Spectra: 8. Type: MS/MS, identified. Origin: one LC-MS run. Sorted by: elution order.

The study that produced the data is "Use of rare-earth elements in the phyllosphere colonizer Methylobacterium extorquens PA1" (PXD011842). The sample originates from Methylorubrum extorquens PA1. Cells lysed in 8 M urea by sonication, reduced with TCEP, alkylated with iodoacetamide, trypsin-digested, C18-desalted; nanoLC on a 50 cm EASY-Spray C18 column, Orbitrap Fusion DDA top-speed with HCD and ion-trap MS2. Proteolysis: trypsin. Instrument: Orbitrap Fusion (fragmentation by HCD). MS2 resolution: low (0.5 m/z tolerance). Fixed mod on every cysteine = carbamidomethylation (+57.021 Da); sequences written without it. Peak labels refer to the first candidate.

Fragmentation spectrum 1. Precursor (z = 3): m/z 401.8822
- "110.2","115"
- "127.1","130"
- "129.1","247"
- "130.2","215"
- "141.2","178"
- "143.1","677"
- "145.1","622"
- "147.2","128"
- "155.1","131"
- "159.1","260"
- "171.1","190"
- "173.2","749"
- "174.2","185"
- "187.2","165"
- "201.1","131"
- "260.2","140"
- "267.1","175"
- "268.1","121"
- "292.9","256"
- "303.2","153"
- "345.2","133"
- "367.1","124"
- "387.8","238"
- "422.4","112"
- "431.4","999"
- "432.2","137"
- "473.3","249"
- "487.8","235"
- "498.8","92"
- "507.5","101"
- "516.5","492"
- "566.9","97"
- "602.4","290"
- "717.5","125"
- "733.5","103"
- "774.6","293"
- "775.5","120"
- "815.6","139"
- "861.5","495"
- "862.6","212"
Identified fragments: y1-H2O (129.1), a2 (145.1), y1 (147.2), b2-H2O (155.1), b2 (173.2), y2 (303.2), y7²⁺ (387.8), y8²⁺ (431.4), y4 (473.3), y9²⁺ (487.8), y10-H2O²⁺ (507.5), y10²⁺ (516.5), y11²⁺ (566.9), y5 (602.4), y6 (717.5), y7 (774.6), y7 M+1 (775.5), y8 (861.5), y8 M+1 (862.6)
Candidate peptides:
- ATGLSGDEGLRK, 99%
PTMs: none
Calculated monoisotopic mass: 1202.6255 Da
Error: -0.6 ppm
Matched intensity: 61%

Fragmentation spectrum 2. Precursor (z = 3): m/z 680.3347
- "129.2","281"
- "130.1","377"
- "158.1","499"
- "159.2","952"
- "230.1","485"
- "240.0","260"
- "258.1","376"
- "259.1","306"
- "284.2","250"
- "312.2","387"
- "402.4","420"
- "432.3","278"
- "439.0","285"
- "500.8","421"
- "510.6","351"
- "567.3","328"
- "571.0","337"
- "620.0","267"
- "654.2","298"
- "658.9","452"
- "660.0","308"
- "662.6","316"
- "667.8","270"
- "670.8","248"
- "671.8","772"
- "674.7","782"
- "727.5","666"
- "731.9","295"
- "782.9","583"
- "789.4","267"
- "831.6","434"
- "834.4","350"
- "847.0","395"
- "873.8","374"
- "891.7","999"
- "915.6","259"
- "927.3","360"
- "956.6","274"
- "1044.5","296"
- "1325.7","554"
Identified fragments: y1-H2O (129.2), imm W (159.2), a2 (230.1), b2-H2O (240.0), b2 (258.1), y2 (284.2), y14³⁺ (571.0), precursor-H2O³⁺ (674.7), y12²⁺ (727.5), y15²⁺ (891.7), y16²⁺ (927.3), y7 (956.6), y11 (1325.7)
Candidate peptides:
- WAAEQKPGQSPQWNFHK, 90%
PTMs: none
Calculated monoisotopic mass: 2037.9809 Da
Error: +0.7 ppm
Matched intensity: 40%

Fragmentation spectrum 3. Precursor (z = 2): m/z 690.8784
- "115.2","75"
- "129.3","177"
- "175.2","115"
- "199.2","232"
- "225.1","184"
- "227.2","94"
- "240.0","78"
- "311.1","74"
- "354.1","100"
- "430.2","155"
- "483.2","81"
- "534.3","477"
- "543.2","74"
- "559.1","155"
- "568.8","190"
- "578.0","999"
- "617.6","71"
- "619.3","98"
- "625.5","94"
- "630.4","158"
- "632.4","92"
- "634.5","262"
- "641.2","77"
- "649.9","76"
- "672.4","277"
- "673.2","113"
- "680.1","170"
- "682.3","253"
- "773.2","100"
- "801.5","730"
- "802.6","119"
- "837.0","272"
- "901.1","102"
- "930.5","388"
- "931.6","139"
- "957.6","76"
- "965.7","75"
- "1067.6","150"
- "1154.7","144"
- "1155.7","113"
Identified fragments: y1 (175.2), a2 (199.2), b2 (227.2), y4 (430.2), y9²⁺ (534.3), y10-H2O²⁺ (568.8), y10²⁺ (578.0), y11-H2O²⁺ (625.5), y11²⁺ (634.5), y6 (672.4), y6 M+1 (673.2), y7 (801.5), y7 M+1 (802.6), y8 (930.5), y8 M+1 (931.6), y9 (1067.6), y10 (1154.7), y10 M+1 (1155.7)
Candidate peptides:
- LLSHEELEAALR, 99%
PTMs: none
Calculated monoisotopic mass: 1379.7409 Da
Error: +1.0 ppm
Matched intensity: 65%

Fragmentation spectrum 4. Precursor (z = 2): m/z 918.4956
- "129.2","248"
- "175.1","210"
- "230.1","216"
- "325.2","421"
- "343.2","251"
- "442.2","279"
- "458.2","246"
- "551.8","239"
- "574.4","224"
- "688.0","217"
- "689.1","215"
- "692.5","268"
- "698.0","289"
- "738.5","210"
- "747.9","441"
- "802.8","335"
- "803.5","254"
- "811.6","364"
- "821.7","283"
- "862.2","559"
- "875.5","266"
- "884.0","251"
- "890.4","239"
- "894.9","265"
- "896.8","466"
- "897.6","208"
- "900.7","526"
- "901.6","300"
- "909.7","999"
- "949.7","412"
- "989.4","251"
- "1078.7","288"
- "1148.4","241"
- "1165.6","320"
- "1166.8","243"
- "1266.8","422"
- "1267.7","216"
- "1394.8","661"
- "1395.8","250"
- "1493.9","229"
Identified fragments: y1 (175.1), b3-H2O (325.2), b3 (343.2), b4 (442.2), y4 (458.2), y10-H2O²⁺ (574.4), y6 (692.5), y12²⁺ (698.0), y13-H2O²⁺ (738.5), y13²⁺ (747.9), y7-H2O (803.5), y14²⁺ (811.6), y7 (821.7), y15²⁺ (862.2), precursor-H2O²⁺ (909.7), y8 (949.7), y9 (1078.7), y10 (1165.6), y10 M+1 (1166.8), y11 (1266.8), y11 M+1 (1267.7), y12 (1394.8), y12 M+1 (1395.8), y13 (1493.9)
Candidate peptides:
- LTQVQTSEKEFSGLLR, 99%
PTMs: none
Calculated monoisotopic mass: 1834.9789 Da
Error: -1.2 ppm
Matched intensity: 65%

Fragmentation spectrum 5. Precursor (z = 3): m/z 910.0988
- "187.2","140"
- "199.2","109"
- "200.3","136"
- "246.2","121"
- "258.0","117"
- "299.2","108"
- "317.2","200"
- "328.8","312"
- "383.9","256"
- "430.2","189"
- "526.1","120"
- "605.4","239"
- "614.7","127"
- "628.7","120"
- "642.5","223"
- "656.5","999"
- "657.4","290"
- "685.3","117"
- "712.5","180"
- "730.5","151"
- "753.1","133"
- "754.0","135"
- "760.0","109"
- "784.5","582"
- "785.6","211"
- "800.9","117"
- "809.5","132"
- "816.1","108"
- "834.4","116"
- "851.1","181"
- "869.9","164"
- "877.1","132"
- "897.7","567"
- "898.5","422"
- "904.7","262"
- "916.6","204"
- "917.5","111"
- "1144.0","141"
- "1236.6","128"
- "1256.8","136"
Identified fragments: a2 (187.2), y2 (246.2), y3-H2O (299.2), y3 (317.2), y6²⁺ (328.8), y4 (430.2), b12²⁺ (642.5), y6 (656.5), y6 M+1 (657.4), b14-H2O²⁺ (712.5), b7-H2O (730.5), y7 (784.5), y7 M+1 (785.6), b16-H2O²⁺ (851.1), y8 (897.7), b17²⁺ (916.6)
Candidate peptides:
- DVPEGHICCGSAGTYNILQPEIAAR, 90%
PTMs: only the fixed ones
Calculated monoisotopic mass: 2727.2745 Da
Error: +0.0 ppm
Matched intensity: 56%

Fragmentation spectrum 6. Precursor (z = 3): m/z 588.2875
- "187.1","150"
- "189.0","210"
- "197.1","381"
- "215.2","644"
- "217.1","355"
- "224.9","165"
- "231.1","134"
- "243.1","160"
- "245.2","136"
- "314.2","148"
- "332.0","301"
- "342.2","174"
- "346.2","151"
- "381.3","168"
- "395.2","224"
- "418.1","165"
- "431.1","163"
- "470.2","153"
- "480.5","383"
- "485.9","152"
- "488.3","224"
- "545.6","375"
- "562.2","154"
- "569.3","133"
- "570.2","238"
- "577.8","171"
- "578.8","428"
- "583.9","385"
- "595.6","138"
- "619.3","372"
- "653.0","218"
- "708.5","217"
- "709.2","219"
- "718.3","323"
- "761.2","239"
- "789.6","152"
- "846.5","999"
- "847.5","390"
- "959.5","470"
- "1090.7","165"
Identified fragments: a2 (215.2), b2 (243.1), y7²⁺ (395.2), y4-H2O (470.2), y9²⁺ (480.5), y4 (488.3), y15³⁺ or y10²⁺ (545.6), y11²⁺ (595.6), y5 (619.3), y12²⁺ (653.0), y13-H2O²⁺ (708.5), y6 (718.3), y14²⁺ (761.2), y8 (846.5), y8 M+1 (847.5), y9 (959.5), y10 (1090.7)
Candidate peptides:
- ELSEDVMLGAVMFGHK, 99%
PTMs: none
Calculated monoisotopic mass: 1761.8430 Da
Error: -1.3 ppm
Matched intensity: 54%

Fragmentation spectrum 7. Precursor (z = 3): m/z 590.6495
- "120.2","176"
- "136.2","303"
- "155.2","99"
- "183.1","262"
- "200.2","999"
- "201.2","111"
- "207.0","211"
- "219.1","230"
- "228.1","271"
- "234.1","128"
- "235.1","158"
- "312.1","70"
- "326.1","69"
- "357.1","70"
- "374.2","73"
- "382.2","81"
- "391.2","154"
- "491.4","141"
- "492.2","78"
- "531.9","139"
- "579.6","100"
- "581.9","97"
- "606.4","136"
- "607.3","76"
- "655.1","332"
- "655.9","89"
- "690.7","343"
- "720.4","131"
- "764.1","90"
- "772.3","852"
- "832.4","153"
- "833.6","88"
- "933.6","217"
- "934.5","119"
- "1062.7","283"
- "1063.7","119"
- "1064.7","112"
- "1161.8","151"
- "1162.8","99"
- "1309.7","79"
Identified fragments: imm F (120.2), imm Y (136.2), a2 (200.2), b2 (228.1), y2 (234.1), y8³⁺ (312.1), b3-NH3 (374.2), b3 (391.2), y4 (491.4), y9²⁺ (531.9), y5 (606.4), y11²⁺ (655.1), y12²⁺ (690.7), y13²⁺ (772.3), y7 (832.4), y7 M+1 (833.6), y8 (933.6), y8 M+1 (934.5), y9 (1062.7), y9 M+1 (1063.7), y10 (1161.8), y10 M+1 (1162.8)
Candidate peptides:
- NLYAFVETLIDKESK, 99%
PTMs: none
Calculated monoisotopic mass: 1768.9247 Da
Error: +1.1 ppm
Matched intensity: 71%

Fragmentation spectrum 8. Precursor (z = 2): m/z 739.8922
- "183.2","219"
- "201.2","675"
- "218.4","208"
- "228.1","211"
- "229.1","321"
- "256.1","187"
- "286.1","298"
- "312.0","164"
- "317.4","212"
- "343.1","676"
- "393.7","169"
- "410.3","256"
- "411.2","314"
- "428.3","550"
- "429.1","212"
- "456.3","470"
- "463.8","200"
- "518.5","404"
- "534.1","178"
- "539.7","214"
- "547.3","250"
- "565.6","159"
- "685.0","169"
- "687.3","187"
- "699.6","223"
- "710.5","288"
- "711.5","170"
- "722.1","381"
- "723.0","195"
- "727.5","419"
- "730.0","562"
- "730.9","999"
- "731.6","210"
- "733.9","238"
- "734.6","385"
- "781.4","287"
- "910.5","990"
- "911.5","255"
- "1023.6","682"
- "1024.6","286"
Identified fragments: a2 (201.2), b2 (229.1), b3 (286.1), y3 (317.4), b4 (343.1), a5 or y4-H2O (428.3), b5 (456.3), y5 (547.3), y6 (710.5), y6 M+1 (711.5), precursor-H2O²⁺ (730.9), y7 (781.4), y8 (910.5), y8 M+1 (911.5), y9 (1023.6), y9 M+1 (1024.6)
Candidate peptides:
- DLGGLIEAYTEVAK, 99%
PTMs: none
Calculated monoisotopic mass: 1477.7664 Da
Error: +2.3 ppm
Matched intensity: 55%